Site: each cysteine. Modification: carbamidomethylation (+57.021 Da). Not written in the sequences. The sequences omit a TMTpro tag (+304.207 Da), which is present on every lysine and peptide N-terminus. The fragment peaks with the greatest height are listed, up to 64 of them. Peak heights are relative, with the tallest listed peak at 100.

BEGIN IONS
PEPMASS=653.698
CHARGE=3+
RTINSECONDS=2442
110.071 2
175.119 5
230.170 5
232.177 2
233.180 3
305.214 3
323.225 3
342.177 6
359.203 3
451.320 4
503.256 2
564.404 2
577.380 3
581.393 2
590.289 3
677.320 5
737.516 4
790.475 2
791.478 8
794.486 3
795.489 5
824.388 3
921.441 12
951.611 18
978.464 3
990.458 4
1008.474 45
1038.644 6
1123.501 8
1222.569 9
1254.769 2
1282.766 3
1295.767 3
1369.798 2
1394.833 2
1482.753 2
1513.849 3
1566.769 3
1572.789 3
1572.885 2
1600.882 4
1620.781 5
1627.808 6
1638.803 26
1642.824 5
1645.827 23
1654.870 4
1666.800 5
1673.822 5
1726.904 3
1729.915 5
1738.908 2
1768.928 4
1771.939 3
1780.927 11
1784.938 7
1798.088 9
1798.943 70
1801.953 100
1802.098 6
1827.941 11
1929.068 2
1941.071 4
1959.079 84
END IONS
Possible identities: {"KVDSPFSSGSPSR": "very high"}
Modified residues: only the fixed ones | Chemical formula: C73[13C]14H141N19[15N]4O27 | Calculated monoisotopic mass: 1958.0718 Da | Explained intensity: 39% | Bond coverage: 11 of 12 | Order not shown by the fragments: P11-S12
Labelled peaks: 175.119 is y1+; 359.203 is y3+; 503.256 is y5+; 590.289 is y6+; 677.320 is y7+; 824.388 is y8+; 921.441 is y9+; 1008.474 is y10+; 1123.501 is y11+; 1222.569 is y12+; 737.516 is b1+; 951.611 is b3+; 1038.644 is b4+; 1282.766 is b6+; 1369.798 is b7+; 1513.849 is b9+; 1600.882 is b10+; 342.177 is y3-NH3+; 990.458 is y10-H2O+; 1254.769 is a6+; 1572.885 is a10+; 1959.079 is prec+; 305.214 is tag ion

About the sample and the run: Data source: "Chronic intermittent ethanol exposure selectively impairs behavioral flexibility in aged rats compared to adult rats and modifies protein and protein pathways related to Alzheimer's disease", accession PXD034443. This one is from Rattus norvegicus. The sample: material: hippocampus; time: aged (70 weeks old at start); tmt mix: ethanol gavage and water gavage rats; fraction: 11. Proteolytic enzyme: trypsin. The measurements were made on Q Exactive HF.